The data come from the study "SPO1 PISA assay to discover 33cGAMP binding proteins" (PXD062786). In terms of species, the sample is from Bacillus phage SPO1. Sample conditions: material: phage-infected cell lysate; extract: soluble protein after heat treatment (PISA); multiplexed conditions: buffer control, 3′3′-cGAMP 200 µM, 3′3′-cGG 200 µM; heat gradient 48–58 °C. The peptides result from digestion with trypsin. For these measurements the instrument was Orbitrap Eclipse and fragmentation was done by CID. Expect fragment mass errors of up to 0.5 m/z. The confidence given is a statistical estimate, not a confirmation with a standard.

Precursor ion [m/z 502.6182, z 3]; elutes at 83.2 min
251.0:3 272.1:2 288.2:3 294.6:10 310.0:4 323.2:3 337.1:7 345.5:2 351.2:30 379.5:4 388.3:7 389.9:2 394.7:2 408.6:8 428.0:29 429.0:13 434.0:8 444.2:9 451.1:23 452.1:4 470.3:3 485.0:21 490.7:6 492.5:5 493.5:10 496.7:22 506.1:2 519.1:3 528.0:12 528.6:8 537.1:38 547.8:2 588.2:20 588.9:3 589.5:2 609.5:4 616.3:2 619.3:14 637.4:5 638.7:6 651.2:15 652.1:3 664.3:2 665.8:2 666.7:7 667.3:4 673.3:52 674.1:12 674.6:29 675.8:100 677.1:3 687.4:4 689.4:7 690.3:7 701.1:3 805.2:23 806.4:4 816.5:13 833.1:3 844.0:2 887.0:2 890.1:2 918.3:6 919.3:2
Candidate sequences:
#1 [TMTpro]-SNLADIHYIR	99%
Formula: C61[13C]7H109N17[15N]2O19
Precursor mass error: +0.3 ppm
Backbone bonds with an ion: 7 of 9
Neutral mass: 1504.833 Da
Interpreted peaks: 673.3 = b4-NH3, 351.2 = y5++, 805.2 = b5, 451.1 = y3, 496.7 = prec-H2O+++, 588.2 = y4, 619.3 = b3, 674.1 = b4-NH3 iso1, 294.6 = y4++, 444.2 = y7++, 408.6 = y6++, 918.3 = b6, 452.1 = y3 iso1, 806.4 = b5 iso1, 288.2 = y2, 919.3 = b6 iso1, 506.1 = b2